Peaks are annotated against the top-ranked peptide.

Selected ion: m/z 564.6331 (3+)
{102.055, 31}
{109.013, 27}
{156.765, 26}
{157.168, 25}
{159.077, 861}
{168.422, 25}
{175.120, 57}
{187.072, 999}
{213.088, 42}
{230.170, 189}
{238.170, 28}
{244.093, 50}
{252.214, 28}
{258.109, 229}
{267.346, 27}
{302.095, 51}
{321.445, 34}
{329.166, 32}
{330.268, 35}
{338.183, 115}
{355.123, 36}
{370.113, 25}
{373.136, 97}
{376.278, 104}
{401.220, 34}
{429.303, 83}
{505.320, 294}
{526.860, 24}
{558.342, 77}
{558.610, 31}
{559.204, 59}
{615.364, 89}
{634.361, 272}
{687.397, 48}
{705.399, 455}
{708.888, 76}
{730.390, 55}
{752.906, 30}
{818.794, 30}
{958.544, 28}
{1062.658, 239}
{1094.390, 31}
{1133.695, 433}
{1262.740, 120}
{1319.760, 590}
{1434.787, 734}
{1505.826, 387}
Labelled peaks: E immonium (102.055), a(2) (159.077), b(2) (187.072), cleaved tag (230.170), int ADG (244.093), b(3) (258.109), b(4)-H2O (355.123), b(4) (373.136), y(1) (376.278), int AK[+229.1629] (429.303), y(2) (505.320), y(6)-H2O++ (558.342), b(6) (559.204), int GEAK[+229.1629] (615.364), y(3) (634.361), y(4) (705.399), y(9)-H2O++ (708.888), y(5) (1062.658), y(6) (1133.695), y(7) (1262.740), y(8) (1319.760), y(9) (1434.787), y(10) (1505.826)
Putative peptide: DAADGEAK[+229.1629]AEEK[+229.1629]
ID confidence: secure
Elemental formula: C65[13C]8H120N16[15N]2O27
Matched intensity: 88%
Backbone bonds with an ion: 10 of 11
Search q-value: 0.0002
Organism: Mus musculus
Observed mass: 1690.877 Da
Residues the ladder does not order: D1-A2

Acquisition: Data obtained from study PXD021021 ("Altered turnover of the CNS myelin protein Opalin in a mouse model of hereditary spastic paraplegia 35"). Taxon: Mus musculus. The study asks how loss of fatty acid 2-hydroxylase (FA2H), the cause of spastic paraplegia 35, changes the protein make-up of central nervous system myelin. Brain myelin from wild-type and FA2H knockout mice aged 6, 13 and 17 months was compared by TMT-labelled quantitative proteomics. The sample: material: brain myelin; mixed conditions: wild type and FA2H knockout at 6, 13 and 17 months. The protein sample was treated with trypsin for digestion. Measurements were performed with LTQ Orbitrap Velos as the instrument. Multiply charged fragments may be listed at their singly charged m/z, since the data were charge-deconvoluted.